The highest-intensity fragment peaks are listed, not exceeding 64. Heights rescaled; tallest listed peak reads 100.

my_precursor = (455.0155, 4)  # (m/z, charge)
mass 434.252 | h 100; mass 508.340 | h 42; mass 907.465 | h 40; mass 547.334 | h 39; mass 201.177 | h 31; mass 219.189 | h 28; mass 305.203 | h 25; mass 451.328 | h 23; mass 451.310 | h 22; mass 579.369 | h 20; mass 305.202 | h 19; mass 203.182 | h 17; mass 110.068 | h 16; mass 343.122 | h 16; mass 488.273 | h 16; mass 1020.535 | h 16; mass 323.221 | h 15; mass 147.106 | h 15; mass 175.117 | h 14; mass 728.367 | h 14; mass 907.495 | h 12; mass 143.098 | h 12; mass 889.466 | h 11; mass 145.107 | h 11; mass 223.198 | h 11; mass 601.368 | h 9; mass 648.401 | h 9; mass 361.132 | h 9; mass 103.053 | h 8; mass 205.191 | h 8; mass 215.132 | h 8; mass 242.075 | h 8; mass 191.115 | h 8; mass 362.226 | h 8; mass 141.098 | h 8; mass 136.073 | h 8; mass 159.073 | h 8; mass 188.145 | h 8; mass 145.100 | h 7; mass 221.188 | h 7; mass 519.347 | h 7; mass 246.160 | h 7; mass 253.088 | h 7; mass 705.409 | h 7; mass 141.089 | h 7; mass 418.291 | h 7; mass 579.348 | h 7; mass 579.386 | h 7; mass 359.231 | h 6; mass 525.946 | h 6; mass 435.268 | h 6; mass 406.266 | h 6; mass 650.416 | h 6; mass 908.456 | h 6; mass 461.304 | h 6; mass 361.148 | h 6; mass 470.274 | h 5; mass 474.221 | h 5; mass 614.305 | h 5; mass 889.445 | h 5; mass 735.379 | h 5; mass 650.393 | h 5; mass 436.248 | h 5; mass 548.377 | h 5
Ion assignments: y1 +K(+304.21) = 451.310 | y2 +G = 508.340 | y3 +A = 579.369 | y4 +A = 650.416 | b1 +(+304.21)-E = 434.252 | b2 +I = 547.334 | b4 +TG = 705.409 | b6 +SD = 907.465 | b7 +I = 1020.535 | y2-NH3++ = 246.160 | b6-H2O = 889.466 | a1 = 406.266 | a2 = 519.347 | int(TGSD) = 361.132
Likeliest peptide: (+304.21)-EITGSDIFAAGK(+304.21)
Posterior probability: 99%
Mods: an iTRAQ 8-plex tag on the N-terminus and an iTRAQ 8-plex tag on K12 | Formula: C67[13C]14H133N19[15N]2O25 | Monoisotopic mass: 1816.0192 Da | Cleavages seen: 9 of 11 | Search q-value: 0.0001 | Measured neutral mass: 1816.033 Da | Order taken from the database: T3-G4, S5-D6

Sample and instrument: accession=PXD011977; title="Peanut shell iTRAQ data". The sample was taken from Arachis hypogaea. Conditions of this sample: run type: fraction series; material: shell; extract: high-pH reversed-phase peptide fraction; itraq channels: mixed treatment conditions. Enzymatic digestion was performed using trypsin. Which instrument? TripleTOF 5600.